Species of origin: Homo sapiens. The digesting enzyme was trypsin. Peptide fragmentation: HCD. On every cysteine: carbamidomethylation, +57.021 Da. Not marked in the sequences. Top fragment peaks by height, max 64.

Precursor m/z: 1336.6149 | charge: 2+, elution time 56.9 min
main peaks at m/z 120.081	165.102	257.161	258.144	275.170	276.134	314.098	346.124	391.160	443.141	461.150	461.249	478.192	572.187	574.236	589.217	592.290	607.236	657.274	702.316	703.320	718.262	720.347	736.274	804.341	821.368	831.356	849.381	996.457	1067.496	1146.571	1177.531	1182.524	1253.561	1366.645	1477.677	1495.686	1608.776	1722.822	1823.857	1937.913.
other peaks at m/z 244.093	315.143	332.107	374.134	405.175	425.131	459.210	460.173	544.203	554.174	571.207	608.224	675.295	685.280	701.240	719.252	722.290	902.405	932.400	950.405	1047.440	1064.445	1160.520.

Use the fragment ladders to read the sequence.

Converting the precursor at m/z 1336.6149 (2+) to neutral mass gives 2671.215 Da.

y series, C-terminal residue first, counted from water plus a proton (19.018):
y2 275.170: +256.152 = a mass that would fit K + Q
y3 461.249: +186.079 = W
y4 592.290: +131.041 = M
y5 720.347: +128.057 = Q
y7 996.457: +276.110 = a mass that would fit E + F
y8 1067.496: +71.039 = A
y9 1182.524: +115.028 = D
y10 1253.561: +71.037 = A
y11 1366.645: +113.084 = L/I
y12 1495.686: +129.041 = E
y13 1608.776: +113.090 = L/I
y14 1722.822: +114.046 = N
Beyond the last y ion, up to the whole peptide (MH+): 949.40 = a gap, left open

b ions, from the N-terminus, starting at a proton (1.007):
b2 276.134: +275.127 = a mass that would fit F + Q, or K + M(+15.99)
b3 391.160: +115.026 = D
b4 478.192: +87.032 = S
b5 607.236: +129.044 = E
b6 736.274: +129.038 = E
b8 950.405: +214.131 = a mass that would fit L/I + T
b9 1064.445: +114.040 = N
b10 1177.531: +113.086 = L/I

These singly charged ions give only part of the sequence: {275.127}DSEE{214.131}NLELADA{276.110}QMW{256.152}. Mass does not tell L from I, so L stands for either.

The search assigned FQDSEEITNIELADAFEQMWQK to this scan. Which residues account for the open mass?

275.127 = FQ (calculated 275.127)
214.131 = IT (calculated 214.132)
276.110 = FE (calculated 276.111)
256.152 = QK (calculated 256.154)
The peptide's calculated mass is 2671.211 Da.

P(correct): 99%
Ion assignments:
120.081  imm(F)
244.093  int(QD)
257.161  y2-H2O
258.144  y2-NH3
275.170  y2
276.134  b2
314.098  int(DSE-H2O)
315.143  int(WQ)
332.107  int(DSE)
346.124  int(SEE)
374.134  b3-NH3
391.160  b3
405.175  int(FEQ)
459.210  int(SEEI)
461.150  int(DSEE)
461.249  y3
478.192  b4
592.290  y4
607.236  b5
703.320  y5-NH3
718.262  b6-H2O
719.252  b6-NH3
720.347  y5
736.274  b6
831.356  b7-H2O
932.400  b8-H2O
950.405  b8
996.457  y7
1064.445  b9
1067.496  y8
1177.531  b10
1182.524  y9
1253.561  y10
1366.645  y11
1477.677  y12-H2O
1495.686  y12
1608.776  y13
1722.822  y14